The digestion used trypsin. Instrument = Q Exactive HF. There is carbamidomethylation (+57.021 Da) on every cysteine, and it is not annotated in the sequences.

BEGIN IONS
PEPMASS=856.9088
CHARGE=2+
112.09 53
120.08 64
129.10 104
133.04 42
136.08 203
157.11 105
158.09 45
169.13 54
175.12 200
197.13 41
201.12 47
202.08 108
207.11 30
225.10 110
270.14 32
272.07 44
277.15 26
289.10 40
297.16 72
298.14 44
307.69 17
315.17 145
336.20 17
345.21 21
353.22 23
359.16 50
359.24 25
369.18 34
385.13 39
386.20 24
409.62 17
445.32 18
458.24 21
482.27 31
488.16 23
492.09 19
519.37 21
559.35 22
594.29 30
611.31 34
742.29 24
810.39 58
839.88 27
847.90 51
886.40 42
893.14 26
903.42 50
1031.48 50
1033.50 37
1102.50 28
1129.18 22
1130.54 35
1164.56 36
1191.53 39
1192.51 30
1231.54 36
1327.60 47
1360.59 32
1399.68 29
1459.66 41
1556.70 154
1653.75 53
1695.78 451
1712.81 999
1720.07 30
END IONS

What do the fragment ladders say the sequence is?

The precursor's neutral mass is 1711.803 Da, given m/z 856.9088 and charge 2+.

From the C-terminus, the y series, with water plus one proton (19.018) as its origin:
y1 175.12: +156.10 = R
y3 359.24: +184.12 = a gap consistent with A + L/I
y? 810.39: +451.15 = a gap of unknown composition
y? 1102.50: +292.11 = a gap consistent with E + Y
y? 1231.54: +129.04 = E
y? 1360.59: +129.05 = E
y? 1459.66: +99.07 = V
y? 1556.70: +97.04 = P
Spacing between the final y ion and MH+: 156.11 = R

b series, reading in from the N-terminus, initial value a proton (1.007):
b? 353.22: +352.21 = a gap of unknown composition
b? 482.27: +129.05 = E
b? 611.31: +129.04 = E
b? 903.42: +292.11 = a gap consistent with E + Y
b? 1031.48: +128.06 = Q
b? 1191.53: +160.05 = C(+57.02)

From b 1191.53, y 359.24 and the neutral mass: 163.05 = Y

These singly charged ions give only part of the sequence: RPVEE<292.11>QCY<184.12>R.

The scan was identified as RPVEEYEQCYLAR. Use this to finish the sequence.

The gap of 292.11 is YE, calculated 292.106.
The gap of 184.12 is LA, calculated 184.121.
Calculated mass 1711.799 Da; observed 1711.803 Da.

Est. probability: 0.99
Peak annotations: 112.09 -> imm. R-NH3; 133.04 -> imm. C(cam); 136.08 -> imm. Y; 157.11 -> y1-H2O; 158.09 -> y1-NH3; 175.12 -> y1; 336.20 -> b3-NH3; 353.22 -> b3; 359.24 -> y3; 482.27 -> b4; 594.29 -> b5-NH3; 611.31 -> b5; 810.39 -> y6; 847.90 -> precursor-H2O 2+; 886.40 -> b7-NH3; 903.42 -> b7; 1031.48 -> b8; 1102.50 -> y8; 1191.53 -> b9; 1231.54 -> y9; 1360.59 -> y10; 1459.66 -> y11; 1556.70 -> y12; 1712.81 -> precursor